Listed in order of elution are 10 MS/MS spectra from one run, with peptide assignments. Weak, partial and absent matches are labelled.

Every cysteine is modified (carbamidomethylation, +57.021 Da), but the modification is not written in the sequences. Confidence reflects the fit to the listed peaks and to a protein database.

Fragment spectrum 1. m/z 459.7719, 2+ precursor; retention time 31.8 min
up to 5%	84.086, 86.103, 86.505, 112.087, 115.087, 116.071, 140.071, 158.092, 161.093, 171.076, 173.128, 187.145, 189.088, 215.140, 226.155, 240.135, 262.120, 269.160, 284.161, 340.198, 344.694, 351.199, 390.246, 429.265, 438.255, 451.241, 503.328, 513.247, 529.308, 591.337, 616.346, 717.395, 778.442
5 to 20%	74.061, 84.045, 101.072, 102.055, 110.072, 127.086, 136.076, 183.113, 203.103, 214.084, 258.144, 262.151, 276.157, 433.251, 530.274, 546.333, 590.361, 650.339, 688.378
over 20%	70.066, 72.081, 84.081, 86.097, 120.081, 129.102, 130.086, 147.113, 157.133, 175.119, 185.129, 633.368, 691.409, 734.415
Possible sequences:
  ALTSLK(carb)SR, probable, 90%
Elemental formula: C38H71N13O13 | Theoretical neutral mass: 917.5294 Da
Fragment assignments: 74.061 -> T immonium; 86.097 -> L/I immonium; 112.087 -> R-NH3 immonium; 157.133 -> a(2); 158.092 -> y(1)-NH3; 175.119 -> y(1); 185.129 -> b(2); 262.151 -> y(2); 433.251 -> y(3); 529.308 -> y(4)-NH3; 546.333 -> y(4); 616.346 -> y(5)-NH3; 633.368 -> y(5); 717.395 -> y(6)-NH3; 734.415 -> y(6)

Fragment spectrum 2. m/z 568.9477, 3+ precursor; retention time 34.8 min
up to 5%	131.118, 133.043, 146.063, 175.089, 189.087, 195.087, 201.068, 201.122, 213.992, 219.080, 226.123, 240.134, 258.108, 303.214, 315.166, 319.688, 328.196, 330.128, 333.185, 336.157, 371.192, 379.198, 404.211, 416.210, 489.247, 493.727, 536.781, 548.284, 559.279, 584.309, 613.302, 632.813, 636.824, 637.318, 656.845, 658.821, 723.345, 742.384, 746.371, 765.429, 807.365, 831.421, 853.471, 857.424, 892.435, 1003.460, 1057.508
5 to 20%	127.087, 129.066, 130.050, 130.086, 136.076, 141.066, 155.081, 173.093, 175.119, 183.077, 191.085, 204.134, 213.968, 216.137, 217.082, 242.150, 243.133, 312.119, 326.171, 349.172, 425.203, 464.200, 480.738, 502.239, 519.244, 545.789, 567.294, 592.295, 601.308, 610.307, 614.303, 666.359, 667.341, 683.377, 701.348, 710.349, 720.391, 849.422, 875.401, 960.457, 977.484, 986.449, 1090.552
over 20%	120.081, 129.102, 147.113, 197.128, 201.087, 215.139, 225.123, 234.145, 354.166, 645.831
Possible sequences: no confident match

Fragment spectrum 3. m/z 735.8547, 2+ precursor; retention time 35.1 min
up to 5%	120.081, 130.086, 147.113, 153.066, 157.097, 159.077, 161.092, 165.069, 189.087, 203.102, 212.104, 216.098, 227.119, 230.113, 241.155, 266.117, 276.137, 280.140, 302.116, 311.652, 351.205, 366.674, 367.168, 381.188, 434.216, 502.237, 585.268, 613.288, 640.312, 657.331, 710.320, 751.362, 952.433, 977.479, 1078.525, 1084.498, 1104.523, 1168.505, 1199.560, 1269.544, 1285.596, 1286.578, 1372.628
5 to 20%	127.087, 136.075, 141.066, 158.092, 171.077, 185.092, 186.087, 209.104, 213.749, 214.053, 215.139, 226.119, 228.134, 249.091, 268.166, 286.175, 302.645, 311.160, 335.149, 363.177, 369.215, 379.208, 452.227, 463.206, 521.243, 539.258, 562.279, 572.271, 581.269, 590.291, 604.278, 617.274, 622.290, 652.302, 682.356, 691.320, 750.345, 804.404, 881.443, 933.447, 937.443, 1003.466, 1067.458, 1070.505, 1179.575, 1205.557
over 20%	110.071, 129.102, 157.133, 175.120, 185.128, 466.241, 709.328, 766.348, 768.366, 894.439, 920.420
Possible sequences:
  AITTM(ox)K(carb)GGADSGFR, probable, 90%
Elemental formula: C60H99N19O22S | Theoretical neutral mass: 1469.6933 Da
Fragment assignments: 120.081 -> F immonium; 157.133 -> a(2); 158.092 -> y(1)-NH3; 175.120 -> y(1); 185.092 -> int TT-H2O; 185.128 -> b(2); 186.087 -> int GGA; 203.102 -> int TT; 215.139 -> int IT; 249.091 -> int TM(ox); 268.166 -> b(3)-H2O; 286.175 -> b(3); 369.215 -> b(4)-H2O; 379.208 -> y(3); 466.241 -> y(4); 521.243 -> int TTM(ox)K(carb); 581.269 -> y(5); 652.302 -> y(6); 691.320 -> y(7)-H2O; 709.328 -> y(7); 766.348 -> y(8); 920.420 -> y(9)-NH3; 937.443 -> y(9); 1067.458 -> y(10)-NH3; 1084.498 -> y(10); 1168.505 -> y(11)-NH3; 1269.544 -> y(12)-NH3; 1286.578 -> y(12)

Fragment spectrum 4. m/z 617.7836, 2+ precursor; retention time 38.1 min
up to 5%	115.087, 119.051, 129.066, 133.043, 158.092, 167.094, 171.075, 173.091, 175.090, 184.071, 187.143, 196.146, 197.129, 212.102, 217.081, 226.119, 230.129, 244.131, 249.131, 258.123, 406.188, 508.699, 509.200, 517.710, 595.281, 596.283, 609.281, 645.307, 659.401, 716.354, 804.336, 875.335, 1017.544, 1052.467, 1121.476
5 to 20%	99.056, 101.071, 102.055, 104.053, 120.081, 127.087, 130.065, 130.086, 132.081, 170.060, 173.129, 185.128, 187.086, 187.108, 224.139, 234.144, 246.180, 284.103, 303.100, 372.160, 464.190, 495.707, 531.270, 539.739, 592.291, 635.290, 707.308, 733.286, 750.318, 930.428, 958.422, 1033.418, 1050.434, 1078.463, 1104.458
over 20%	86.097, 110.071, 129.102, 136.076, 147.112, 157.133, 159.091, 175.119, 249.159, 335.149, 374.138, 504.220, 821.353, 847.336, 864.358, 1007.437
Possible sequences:
  IAWNDK(carb)ECR, probable, 85%
  (carb)-IAWNDKECR, outside chance, 5%
Elemental formula: C51H79N17O17S | Theoretical neutral mass: 1233.5561 Da
Fragment assignments for the leading candidate: 86.097 -> L/I immonium; 102.055 -> E immonium; 133.043 -> C(cam) immonium; 157.133 -> a(2); 158.092 -> y(1)-NH3; 159.091 -> W immonium; 175.119 -> y(1); 185.128 -> b(2); 335.149 -> y(2); 464.190 -> y(3); 635.290 -> y(4); 733.286 -> y(5)-NH3; 750.318 -> y(5); 847.336 -> y(6)-NH3; 864.358 -> y(6); 1033.418 -> y(7)-NH3; 1050.434 -> y(7); 1104.458 -> y(8)-NH3; 1121.476 -> y(8)

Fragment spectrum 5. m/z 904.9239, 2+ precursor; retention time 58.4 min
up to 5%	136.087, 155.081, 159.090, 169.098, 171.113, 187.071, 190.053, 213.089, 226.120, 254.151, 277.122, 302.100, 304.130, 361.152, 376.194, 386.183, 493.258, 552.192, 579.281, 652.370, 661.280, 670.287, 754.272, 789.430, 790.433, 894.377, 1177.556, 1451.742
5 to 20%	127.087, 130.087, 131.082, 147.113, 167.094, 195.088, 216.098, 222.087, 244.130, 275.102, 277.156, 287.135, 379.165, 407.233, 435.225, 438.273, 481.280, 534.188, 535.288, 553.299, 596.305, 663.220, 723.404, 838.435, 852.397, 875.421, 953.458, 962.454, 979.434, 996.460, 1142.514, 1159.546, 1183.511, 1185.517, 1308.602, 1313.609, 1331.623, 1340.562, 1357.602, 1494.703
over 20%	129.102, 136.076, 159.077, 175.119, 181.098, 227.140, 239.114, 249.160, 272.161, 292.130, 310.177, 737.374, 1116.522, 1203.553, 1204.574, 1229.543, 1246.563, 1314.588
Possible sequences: no confident match

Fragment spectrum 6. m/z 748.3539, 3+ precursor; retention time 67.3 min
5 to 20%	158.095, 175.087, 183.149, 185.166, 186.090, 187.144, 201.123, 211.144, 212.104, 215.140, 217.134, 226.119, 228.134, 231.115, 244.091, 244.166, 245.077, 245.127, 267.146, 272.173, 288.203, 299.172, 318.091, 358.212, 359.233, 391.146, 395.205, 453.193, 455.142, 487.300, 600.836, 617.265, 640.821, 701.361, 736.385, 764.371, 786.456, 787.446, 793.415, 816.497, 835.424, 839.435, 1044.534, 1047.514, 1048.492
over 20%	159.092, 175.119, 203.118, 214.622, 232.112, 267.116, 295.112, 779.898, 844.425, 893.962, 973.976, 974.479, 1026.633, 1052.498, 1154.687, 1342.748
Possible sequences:
  M(ox)FCVESAAEREEWIQAIR picked at isotope +2, secure, 99%
Elemental formula: C96H149N27O31S2 | Theoretical neutral mass: 2240.0354 Da
Fragment assignments: 158.095 -> y(1)-NH3; 159.092 -> W immonium; 175.119 -> y(1); 231.115 -> b(2)-CH4SO; 267.116 -> a(2); 288.203 -> y(2); 295.112 -> b(2); 359.233 -> y(3); 391.146 -> b(3)-CH4SO; 455.142 -> b(3); 487.300 -> y(4); 600.836 -> y(9) 2+; 736.385 -> y(12) 2+; 779.898 -> y(13) 2+; 786.456 -> y(6); 835.424 -> y(14)-H2O 2+; 844.425 -> y(14) 2+; 893.962 -> y(15) 2+; 973.976 -> y(16) 2+; 974.479 -> y(16) 2+ isotope; 1044.534 -> y(8); 1047.514 -> y(17) 2+

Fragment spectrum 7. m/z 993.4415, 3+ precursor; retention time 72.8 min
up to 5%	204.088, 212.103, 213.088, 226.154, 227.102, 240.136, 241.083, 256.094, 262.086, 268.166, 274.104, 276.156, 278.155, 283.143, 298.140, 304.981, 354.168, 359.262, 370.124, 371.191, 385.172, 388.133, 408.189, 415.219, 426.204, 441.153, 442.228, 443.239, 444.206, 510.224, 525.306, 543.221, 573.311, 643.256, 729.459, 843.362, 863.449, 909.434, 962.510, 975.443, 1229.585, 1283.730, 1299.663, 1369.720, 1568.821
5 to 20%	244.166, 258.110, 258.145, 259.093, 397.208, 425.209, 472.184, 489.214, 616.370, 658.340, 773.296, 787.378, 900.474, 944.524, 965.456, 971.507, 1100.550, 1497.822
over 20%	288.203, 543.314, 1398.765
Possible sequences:
  GESIDASAFGGNPSAEEEEEALEDPGLEK picked at isotope +1, probable, 85%
Elemental formula: C124H189N31O54 | Theoretical neutral mass: 2976.2996 Da
Fragment assignments: 212.103 -> int NP; 213.088 -> int DP; 241.083 -> int EE-H2O; 256.094 -> b(3)-H2O; 258.145 -> y(2)-H2O; 259.093 -> int EE; 268.166 -> int PGL; 274.104 -> b(3); 276.156 -> y(2); 370.124 -> int EEE-H2O; 385.172 -> int PSAE; 388.133 -> int EEE; 397.208 -> int PGLE; 442.228 -> y(8)-NH3 2+; 525.306 -> y(5)-H2O; 543.314 -> y(5); 643.256 -> int PSAEEE; 658.340 -> y(6); 787.378 -> y(7); 900.474 -> y(8); 971.507 -> y(9); 1100.550 -> y(10); 1229.585 -> y(11)

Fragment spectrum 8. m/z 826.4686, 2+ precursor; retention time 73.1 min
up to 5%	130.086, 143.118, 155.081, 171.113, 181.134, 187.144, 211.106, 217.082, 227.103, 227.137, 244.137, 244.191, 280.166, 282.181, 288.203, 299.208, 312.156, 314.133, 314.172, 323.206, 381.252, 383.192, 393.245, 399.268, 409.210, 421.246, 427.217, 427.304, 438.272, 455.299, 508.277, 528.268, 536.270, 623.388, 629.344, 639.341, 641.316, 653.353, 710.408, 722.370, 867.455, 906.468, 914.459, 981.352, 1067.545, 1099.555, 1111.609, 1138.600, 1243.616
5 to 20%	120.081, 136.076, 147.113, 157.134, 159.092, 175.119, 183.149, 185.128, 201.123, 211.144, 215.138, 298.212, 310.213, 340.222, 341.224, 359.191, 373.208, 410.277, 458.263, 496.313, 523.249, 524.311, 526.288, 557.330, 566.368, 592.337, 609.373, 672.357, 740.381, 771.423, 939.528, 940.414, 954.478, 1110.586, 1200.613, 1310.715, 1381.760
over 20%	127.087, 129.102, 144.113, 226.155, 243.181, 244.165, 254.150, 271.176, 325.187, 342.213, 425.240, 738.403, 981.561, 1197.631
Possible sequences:
  K(carb)VAISEPLVDVVDPK, probable, 90%
Elemental formula: C74H126N18O24 | Theoretical neutral mass: 1650.9192 Da
Fragment assignments: 129.102 -> y(1)-H2O; 130.086 -> y(1)-NH3; 143.118 -> int VA-CO; 144.113 -> a(1); 147.113 -> y(1); 157.134 -> int AI-CO; 171.113 -> int VA; 183.149 -> int PL-CO; 185.128 -> int AI; 201.123 -> int IS; 211.144 -> int PL; 217.082 -> int SE; 226.155 -> y(2)-H2O; 227.103 -> int EP; 227.137 -> y(2)-NH3; 243.181 -> a(2); 244.165 -> y(2); 254.150 -> b(2)-NH3; 271.176 -> b(2); 310.213 -> int PLV; 312.156 -> int VDP; 314.133 -> int SEP; 314.172 -> int VDV; 325.187 -> b(3)-NH3; 342.213 -> b(3); 359.191 -> y(3); 425.240 -> int PLVD; 427.217 -> int ISEP; 427.304 -> a(4); 438.272 -> b(4)-NH3; 455.299 -> b(4); 458.263 -> y(4); 524.311 -> b(5)-H2O; 557.330 -> y(5); 653.353 -> b(6)-H2O; 672.357 -> y(6); 771.423 -> y(7); 981.561 -> y(9); 1110.586 -> y(10); 1197.631 -> y(11); 1310.715 -> y(12); 1381.760 -> y(13)

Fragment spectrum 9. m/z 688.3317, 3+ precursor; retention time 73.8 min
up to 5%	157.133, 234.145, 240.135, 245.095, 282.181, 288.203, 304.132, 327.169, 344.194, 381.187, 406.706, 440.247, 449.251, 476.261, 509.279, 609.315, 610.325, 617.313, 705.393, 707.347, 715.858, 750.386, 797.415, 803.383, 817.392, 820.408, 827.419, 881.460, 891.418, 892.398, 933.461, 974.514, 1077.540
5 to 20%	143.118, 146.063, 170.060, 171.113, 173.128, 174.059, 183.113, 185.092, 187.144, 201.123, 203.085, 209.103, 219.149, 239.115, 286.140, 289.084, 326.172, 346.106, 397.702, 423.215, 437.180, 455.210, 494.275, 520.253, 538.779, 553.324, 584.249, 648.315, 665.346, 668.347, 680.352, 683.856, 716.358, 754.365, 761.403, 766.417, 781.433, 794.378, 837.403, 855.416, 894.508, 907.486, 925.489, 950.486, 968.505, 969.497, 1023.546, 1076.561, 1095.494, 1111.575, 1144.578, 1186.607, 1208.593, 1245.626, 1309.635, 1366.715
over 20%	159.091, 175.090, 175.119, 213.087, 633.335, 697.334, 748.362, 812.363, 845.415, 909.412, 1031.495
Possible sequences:
  MATK(carb)AAHTLWPDLFM(ox)DR, probable, 85%
Elemental formula: C91H139N25O26S2 | Theoretical neutral mass: 2061.9765 Da
Fragment assignments: 159.091 -> W immonium; 175.090 -> a(2); 175.119 -> y(1); 203.085 -> b(2); 304.132 -> b(3); 326.172 -> int PDL; 344.194 -> int ATK(carb); 381.187 -> int AAHT; 437.180 -> y(3); 455.210 -> y(7) 2+; 520.253 -> y(4)-CH4SO; 584.249 -> y(4); 617.313 -> b(6); 633.335 -> y(5)-CH4SO; 697.334 -> y(5); 748.362 -> y(6)-CH4SO; 754.365 -> b(7); 812.363 -> y(6); 827.419 -> a(8); 837.403 -> b(8)-H2O; 845.415 -> y(7)-CH4SO; 855.416 -> b(8); 892.398 -> y(7)-NH3; 909.412 -> y(7); 950.486 -> b(9)-H2O; 968.505 -> b(9); 1031.495 -> y(8)-CH4SO; 1095.494 -> y(8); 1144.578 -> y(9)-CH4SO; 1208.593 -> y(9); 1245.626 -> y(10)-CH4SO; 1309.635 -> y(10)

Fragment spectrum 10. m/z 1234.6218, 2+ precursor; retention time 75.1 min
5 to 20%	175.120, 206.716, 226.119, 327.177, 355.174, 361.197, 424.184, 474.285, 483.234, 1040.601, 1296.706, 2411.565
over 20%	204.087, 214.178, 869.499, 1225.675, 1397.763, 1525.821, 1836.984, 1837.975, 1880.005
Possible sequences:
  ESAATEPAWQTAGQK(carb)PGLQIWR, uncertain, 40%
Fragment assignments: 175.120 -> y(1); 355.174 -> int PAW; 361.197 -> y(2); 474.285 -> y(3); 483.234 -> int PAWQ; 869.499 -> y(7); 1040.601 -> y(8); 1225.675 -> y(10); 1296.706 -> y(11); 1397.763 -> y(12); 1525.821 -> y(13); 1880.005 -> y(16)

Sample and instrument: Biological source: Dreissena polymorpha. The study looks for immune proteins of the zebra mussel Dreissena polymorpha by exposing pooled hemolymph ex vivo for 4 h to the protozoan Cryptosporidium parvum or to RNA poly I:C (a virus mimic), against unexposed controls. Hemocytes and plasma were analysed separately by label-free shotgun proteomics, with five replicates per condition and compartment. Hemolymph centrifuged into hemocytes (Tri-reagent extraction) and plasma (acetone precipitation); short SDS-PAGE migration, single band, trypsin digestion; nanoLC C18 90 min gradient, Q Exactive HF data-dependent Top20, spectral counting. Digestion: trypsin. The spectra were recorded on Q Exactive HF.